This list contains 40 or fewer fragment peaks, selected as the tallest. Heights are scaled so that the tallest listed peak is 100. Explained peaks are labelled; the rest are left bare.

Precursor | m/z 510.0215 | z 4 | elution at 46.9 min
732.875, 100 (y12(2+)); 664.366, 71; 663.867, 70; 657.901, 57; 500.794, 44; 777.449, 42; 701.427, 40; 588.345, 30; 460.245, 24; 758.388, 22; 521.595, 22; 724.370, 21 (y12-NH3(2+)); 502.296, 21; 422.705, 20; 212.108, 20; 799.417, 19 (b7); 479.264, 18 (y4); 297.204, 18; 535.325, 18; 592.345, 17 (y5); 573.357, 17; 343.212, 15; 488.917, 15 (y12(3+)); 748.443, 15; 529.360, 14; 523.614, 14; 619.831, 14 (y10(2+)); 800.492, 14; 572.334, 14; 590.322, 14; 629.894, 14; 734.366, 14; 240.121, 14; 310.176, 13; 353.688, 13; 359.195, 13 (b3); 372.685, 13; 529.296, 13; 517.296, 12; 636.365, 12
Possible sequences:
1. TKELTPEVREN[Deamidated]FINFAK (prob. 60%)

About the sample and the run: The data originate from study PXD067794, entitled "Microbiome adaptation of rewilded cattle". The sample was prepared from Bos taurus. Experimental condition: material: feces; setting: rewilded free-ranging herd, forest and coastal foraging; extract: microbial cell protein, in-gel tryptic digest. The peptides result from digestion with trypsin. The instrument was timsTOF Pro.